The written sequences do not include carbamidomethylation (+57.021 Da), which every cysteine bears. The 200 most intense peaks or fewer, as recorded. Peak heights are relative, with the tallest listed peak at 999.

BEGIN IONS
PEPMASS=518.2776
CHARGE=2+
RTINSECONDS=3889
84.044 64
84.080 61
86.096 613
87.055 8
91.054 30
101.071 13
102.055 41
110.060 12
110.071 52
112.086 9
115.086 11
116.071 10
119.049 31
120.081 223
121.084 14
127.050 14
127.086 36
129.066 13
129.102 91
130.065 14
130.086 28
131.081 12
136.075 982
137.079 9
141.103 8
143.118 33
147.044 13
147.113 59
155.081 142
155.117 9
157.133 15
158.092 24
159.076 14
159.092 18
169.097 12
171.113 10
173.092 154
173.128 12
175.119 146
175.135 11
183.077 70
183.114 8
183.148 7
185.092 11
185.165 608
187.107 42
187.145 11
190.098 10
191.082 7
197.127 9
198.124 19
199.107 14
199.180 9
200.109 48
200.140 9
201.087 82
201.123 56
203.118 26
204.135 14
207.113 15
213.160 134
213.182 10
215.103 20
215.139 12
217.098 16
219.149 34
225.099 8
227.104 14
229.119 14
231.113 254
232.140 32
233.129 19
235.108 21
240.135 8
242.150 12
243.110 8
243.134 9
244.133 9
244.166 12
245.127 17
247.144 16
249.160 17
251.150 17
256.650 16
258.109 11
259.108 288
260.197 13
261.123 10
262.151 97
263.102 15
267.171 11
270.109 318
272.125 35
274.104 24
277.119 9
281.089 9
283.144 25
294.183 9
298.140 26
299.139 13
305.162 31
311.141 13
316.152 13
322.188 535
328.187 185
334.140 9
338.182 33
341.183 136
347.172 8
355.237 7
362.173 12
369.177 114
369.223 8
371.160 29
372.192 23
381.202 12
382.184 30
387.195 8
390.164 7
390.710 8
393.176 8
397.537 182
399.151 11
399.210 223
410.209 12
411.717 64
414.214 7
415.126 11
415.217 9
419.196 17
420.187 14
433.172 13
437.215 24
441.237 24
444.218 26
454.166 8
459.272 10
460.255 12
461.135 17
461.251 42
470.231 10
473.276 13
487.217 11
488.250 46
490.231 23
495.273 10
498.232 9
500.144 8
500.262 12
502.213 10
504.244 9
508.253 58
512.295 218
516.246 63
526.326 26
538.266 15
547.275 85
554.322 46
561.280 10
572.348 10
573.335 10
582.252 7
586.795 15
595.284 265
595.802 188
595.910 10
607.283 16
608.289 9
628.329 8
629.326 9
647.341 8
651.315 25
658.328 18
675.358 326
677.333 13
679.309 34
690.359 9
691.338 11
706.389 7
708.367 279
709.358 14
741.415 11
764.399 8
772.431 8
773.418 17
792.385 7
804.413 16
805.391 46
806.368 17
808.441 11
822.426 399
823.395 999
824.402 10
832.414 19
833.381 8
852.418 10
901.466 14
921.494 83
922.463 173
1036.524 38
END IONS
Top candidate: IVDLSADFR - firm, 99%
Formula: C46H74N12O15 | Monoisotopic mass: 1034.5397 Da | Error: +1.0 ppm | Matched intensity: 41% | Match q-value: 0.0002 | Source protein: Probable N-acetyl-gamma-glutamyl-phosphate reductase, chloroplastic (KIW84_063014, A0A9D5A921) | Residues: 162-170
Ions assigned: y1 (175.119), y2 (322.188), y3 (437.215), y4 (508.253), y5 (595.284), y6 (708.367), y7 (823.395), y8 (922.463), b2 (213.160), b3 (328.187), y1-NH3 (158.092), y2-NH3 (305.162), y3-NH3 (420.187), y6-H2O (690.359), y6-NH3 (691.338), y7-H2O (805.391), y7-NH3 (806.368), a2 (185.165), internal SA-CO (131.081), internal SA (159.076), internal LS-CO (173.128), internal LS-H2O (183.114), internal VD-CO (187.107), internal LS (201.123), internal VD (215.103), internal DL (229.119), internal DF-CO (235.108), internal DF (263.102), internal SAD (274.104), internal DLS-H2O (298.140), internal DLS (316.152), internal ADF (334.140), internal VDLS (415.217), imm L/I (86.096), imm R-NH3 (112.086), imm F (120.081), imm F isotope (121.084), y7 isotope (824.402)

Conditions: Sample: Lathyrus oleraceus. Sample details: material: chloroplast membrane fraction; extract: sucrose gradient membrane fraction, in-gel tryptic digest. Proteolysis was carried out with trypsin. Analysis was carried out on Orbitrap Eclipse.